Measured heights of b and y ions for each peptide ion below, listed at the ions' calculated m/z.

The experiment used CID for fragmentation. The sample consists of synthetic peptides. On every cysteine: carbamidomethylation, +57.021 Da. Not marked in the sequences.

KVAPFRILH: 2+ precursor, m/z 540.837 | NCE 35
156.077/22.0 (y1)
228.171/7.0 (b2)
269.161/6.0 (y2)
272.168/1.0 (b5++)
299.208/15.0 (b3)
343.211/1.0 (y5++)
350.219/2.0 (b6++)
382.245/4.0 (y3)
391.737/37.0 (y6++)
396.261/2.0 (b4)
406.761/2.0 (b7++)
427.256/70.0 (y7++)
463.303/9.0 (b8++)
476.790/48.0 (y8++)
685.414/5.0 (y5)
699.430/6.0 (b6)
782.467/96.0 (y6)
812.514/6.0 (b7)
853.504/100.0 (y7)
925.598/78.0 (b8)
952.573/33.0 (y8)

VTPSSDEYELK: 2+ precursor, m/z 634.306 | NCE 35
201.123/1.0 (b2)
534.248/100.0 (y9++)
584.772/2.0 (y10++)
1067.489/12.0 (y9)

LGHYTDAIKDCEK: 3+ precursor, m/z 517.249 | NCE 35
308.172/16.1 (b3)
340.158/16.1 (y5++)
396.700/9.7 (y6++)
432.218/93.5 (y7++)
436.186/19.4 (y3)
471.235/6.5 (b4)
489.732/3.2 (y8++)
540.255/19.4 (y9++)
551.213/25.8 (y4)
557.780/19.4 (b10++)
621.787/100.0 (y10++)
637.795/3.2 (b11++)
679.308/29.0 (y5)
687.310/29.0 (b6)
690.317/29.0 (y11++)
702.317/16.1 (b12++)
718.827/38.7 (y12++)
758.347/16.1 (b7)
792.392/3.2 (y6)
871.431/16.1 (b8)

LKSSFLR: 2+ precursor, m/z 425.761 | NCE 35
175.119/2.0 (y1)
242.186/18.0 (b2)
261.655/1.0 (y4++)
288.203/1.0 (y2)
329.218/3.0 (b3)
369.219/18.0 (y6++)
416.250/52.0 (b4)
435.271/2.0 (y3)
522.303/9.0 (y4)
609.336/100.0 (y5)
676.403/1.0 (b6)
737.430/2.0 (y6)

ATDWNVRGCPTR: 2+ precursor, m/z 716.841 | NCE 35
373.219/3.0 (y3)
480.246/1.0 (y8++)
533.250/2.0 (y4)
573.285/100.0 (y9++)
588.241/2.0 (b5)
590.271/12.0 (y5)
630.799/3.0 (y10++)
687.310/3.0 (b6)
843.411/4.0 (b7)
900.432/2.0 (b8)
1060.463/4.0 (b9)
1258.563/3.0 (b11)

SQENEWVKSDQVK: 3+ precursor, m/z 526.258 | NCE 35
216.098/8.0 (b2)
345.140/1.0 (b3)
352.701/2.0 (y6++)
374.240/1.0 (y3)
495.274/4.0 (y8++)
559.796/2.0 (y9++)
576.299/2.0 (y5)
616.817/8.0 (y10++)
681.338/100.0 (y11++)
704.394/1.0 (y6)

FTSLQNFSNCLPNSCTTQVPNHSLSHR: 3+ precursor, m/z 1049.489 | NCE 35
368.696/2.1 (y6++)
399.210/2.1 (y3)
474.244/15.1 (y8++)
512.294/2.1 (y4)
523.778/4.3 (y9++)
577.298/3.2 (b5)
587.807/1.1 (y10++)
599.326/7.5 (y5)
638.331/3.2 (y11++)
688.855/4.3 (y12++)
691.341/2.1 (b6)
736.385/4.3 (y6)
768.870/3.2 (y13++)
812.386/9.7 (y14++)
838.409/4.3 (b7)
850.428/3.2 (y7)
869.408/5.4 (y15++)
917.934/100.0 (y16++)
925.441/3.2 (b8)
947.481/34.4 (y8)
974.476/25.8 (y17++)
1054.492/3.2 (y18++)
1111.513/23.7 (y19++)
1155.029/40.9 (y20++)
1174.608/2.1 (y10)
1199.515/5.4 (b10)
1228.563/32.3 (y21++)
1274.571/3.2 (b22++)
1275.655/2.1 (y11)
1285.585/53.8 (y22++)
1312.599/10.8 (b11)
1318.087/2.1 (b23++)
1349.614/23.7 (y23++)
1374.629/3.2 (b24++)
1376.703/2.1 (y12)
1406.156/4.3 (y24++)
1409.652/1.1 (b12)
1449.672/11.8 (y25++)
1486.674/3.2 (b26++)
1500.196/3.2 (y26++)
1536.734/1.1 (y13)
1610.727/1.1 (b14)
1834.861/1.1 (y16)

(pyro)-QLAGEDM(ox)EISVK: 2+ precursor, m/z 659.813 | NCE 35
225.123/2.0 (b2)
246.181/5.0 (y2)
296.160/8.0 (b3)
333.213/74.0 (y3)
353.182/8.0 (b4)
361.691/1.0 (y6++)
419.205/2.0 (y7++)
446.297/14.0 (y4)
482.225/20.0 (b5)
483.726/8.0 (y8++)
512.237/70.0 (y9++)
547.755/100.0 (y10++)
575.340/14.0 (y5)
597.251/11.0 (b6)
604.297/8.0 (y11++)
722.375/16.0 (y6)
744.287/15.0 (b7)
837.402/65.0 (y7)
873.329/29.0 (b8)
966.445/9.0 (y8)
986.414/85.0 (b9)
1023.466/15.0 (y9)
1073.446/8.0 (b10)
1172.514/7.0 (b11)